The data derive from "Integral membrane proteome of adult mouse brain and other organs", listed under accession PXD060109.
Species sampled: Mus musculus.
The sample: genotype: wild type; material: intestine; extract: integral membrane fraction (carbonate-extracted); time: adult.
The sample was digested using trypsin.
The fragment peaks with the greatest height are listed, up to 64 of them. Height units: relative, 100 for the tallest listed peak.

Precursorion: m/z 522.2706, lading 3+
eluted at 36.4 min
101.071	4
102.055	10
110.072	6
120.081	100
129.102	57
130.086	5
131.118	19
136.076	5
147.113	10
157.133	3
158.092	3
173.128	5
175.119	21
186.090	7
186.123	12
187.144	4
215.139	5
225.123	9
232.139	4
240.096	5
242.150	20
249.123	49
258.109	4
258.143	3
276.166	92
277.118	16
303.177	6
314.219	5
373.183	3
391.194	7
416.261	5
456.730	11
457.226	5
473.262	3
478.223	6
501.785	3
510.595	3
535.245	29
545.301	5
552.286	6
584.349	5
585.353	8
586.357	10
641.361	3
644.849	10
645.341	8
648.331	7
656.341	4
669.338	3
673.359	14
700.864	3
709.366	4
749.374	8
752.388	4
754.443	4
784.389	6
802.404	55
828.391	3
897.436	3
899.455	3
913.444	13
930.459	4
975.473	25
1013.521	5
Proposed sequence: FEGKKPETLGSN(+0.98)TR
Certainty: confident
PTMs: deamidation on N12
Calculated monoisotopic mass: 1563.7893 Da
Cleavages seen: 11 of 13
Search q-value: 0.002
Source protein: UDP-glucuronosyltransferase (Ugt2b34, Q8K154)
Residues: 342-355
Organism: Mus musculus
Stretches of unproven order: G3-K4, P6-E7
Assignments: {"175.119": "y_1", "276.166": "y_2", "391.194": "y_3", "478.223": "y_4", "535.245": "y_5", "648.331": "y_6", "749.374": "y_7", "975.473": "y_9", "552.286": "y_10++", "644.849": "y_12++", "709.366": "y_13++", "277.118": "b_2", "158.092": "y_1-NH3", "373.183": "y_3-H2O", "899.455": "b_8-H2O", "1013.521": "b_9-NH3", "249.123": "a_2", "186.123": "int(GK)", "187.144": "int(TL-CO)", "215.139": "int(TL)", "258.143": "int(LGS)", "314.219": "int(GKK)", "102.055": "immonium E", "120.081": "immonium F"}